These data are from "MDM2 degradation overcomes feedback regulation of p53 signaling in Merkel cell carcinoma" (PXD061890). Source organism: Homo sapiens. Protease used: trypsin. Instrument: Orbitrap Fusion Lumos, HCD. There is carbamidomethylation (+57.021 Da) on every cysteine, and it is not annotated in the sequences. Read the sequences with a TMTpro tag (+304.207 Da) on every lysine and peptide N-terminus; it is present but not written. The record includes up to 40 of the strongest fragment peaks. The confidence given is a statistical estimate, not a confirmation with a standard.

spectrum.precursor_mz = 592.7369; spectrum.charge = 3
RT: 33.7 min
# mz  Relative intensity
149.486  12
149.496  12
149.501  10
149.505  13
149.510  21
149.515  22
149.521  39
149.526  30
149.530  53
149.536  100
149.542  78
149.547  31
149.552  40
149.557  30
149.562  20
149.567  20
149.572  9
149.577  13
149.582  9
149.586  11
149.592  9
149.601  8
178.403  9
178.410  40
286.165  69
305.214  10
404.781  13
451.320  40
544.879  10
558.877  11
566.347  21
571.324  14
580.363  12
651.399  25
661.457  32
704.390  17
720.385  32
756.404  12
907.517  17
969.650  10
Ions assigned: y1 +K 451.320, y3 +PL 661.457, b2²⁺ +KA 404.781, cleaved tag 305.214
Peptide: KAPPIPLK (confidence 90%)
Explained intensity: 10%
Bonds covered: 3 of 7
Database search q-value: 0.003
From protein: MAX gene-associated protein (MGA, Q8IWI9)
Location: 2397-2404
Taxon: Homo sapiens